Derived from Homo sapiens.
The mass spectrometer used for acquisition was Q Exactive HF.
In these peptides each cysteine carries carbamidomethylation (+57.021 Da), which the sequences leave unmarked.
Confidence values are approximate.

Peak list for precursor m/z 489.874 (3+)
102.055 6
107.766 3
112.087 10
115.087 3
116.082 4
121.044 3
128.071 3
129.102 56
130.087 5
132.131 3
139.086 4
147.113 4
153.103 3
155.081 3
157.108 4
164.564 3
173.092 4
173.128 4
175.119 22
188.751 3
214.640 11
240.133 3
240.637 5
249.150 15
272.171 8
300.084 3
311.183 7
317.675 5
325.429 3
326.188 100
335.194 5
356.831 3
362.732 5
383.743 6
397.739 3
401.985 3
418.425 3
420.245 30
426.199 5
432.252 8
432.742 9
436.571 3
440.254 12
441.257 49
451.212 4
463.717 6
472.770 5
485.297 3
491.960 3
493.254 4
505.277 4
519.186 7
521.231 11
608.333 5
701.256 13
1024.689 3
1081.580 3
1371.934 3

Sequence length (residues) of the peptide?
It has 12 residues.

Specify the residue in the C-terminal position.
Residue: arginine (R).

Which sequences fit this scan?
EAKDCDPGS[Phospho]PRR
Estimated confidence: almost certain
Competing matches: none close

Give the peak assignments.
a1 (102.055); Imm-R-NH3 (112.087); y1-H2O (157.108); a2 (173.092); y1 (175.119); y3^2 (214.640); y4-H3PO4^2 (249.150); b3-H2O (311.183); y6-H3PO4^2 (326.188); b4-H2O (426.199); y8-H3PO4^2 (463.717); int(KDCD) (519.186); y9-H3PO4^2 (521.231); b6-H2O (701.256)

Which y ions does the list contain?
y1 and y3.